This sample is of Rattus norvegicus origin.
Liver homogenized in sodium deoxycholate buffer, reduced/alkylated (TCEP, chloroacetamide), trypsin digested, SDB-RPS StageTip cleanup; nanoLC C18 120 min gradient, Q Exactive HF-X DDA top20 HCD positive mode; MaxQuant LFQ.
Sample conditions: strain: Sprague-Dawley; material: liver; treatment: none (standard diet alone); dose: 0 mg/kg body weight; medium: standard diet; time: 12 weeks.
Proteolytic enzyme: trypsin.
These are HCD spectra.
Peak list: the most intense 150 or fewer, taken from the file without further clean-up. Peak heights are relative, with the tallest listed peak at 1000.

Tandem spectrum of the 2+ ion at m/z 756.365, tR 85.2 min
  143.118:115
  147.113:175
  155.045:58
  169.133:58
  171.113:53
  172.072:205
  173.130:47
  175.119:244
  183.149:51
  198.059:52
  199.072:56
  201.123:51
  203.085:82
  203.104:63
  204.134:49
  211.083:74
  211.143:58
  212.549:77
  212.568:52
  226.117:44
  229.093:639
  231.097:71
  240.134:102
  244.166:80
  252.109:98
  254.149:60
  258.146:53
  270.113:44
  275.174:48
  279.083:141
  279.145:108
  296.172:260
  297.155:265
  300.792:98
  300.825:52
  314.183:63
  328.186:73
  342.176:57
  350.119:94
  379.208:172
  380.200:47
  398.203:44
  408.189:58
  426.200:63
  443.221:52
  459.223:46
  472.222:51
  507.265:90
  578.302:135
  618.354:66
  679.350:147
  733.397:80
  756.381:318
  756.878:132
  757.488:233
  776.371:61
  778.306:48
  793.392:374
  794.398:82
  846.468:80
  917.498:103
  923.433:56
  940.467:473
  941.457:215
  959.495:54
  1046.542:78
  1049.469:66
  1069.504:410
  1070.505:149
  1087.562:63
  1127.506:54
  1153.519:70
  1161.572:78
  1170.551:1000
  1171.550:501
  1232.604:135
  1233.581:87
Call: GNGITEFNTAQGFR
Match confidence: 0.80
Lower-ranked matches: GNGLTEFNTAQGFR (0.20)
Leucine and isoleucine cannot be told apart here.
Assignments (first sequence): int(GI-CO) 143.118, b2-NH3+ 155.045, int(GI) 171.113, b2+ 172.072, y1+ 175.119, b3-H2O+ 211.083, b3+ 229.093, int(TE) 231.097, a4+ 314.183, b4+ 342.176, y3+ 379.208, b5-NH3+ 426.200, b5+ 443.221, y4+ 507.265, y5+ 578.302, y6+ 679.350, y7-NH3+ 776.371, y7+ 793.392, y7+ 13C 794.398, y8-NH3+ 923.433, y8+ 940.467, y9+ 1069.504, y9+ 13C 1070.505, y10-NH3+ 1153.519, y10+ 1170.551, y10+ 13C 1171.550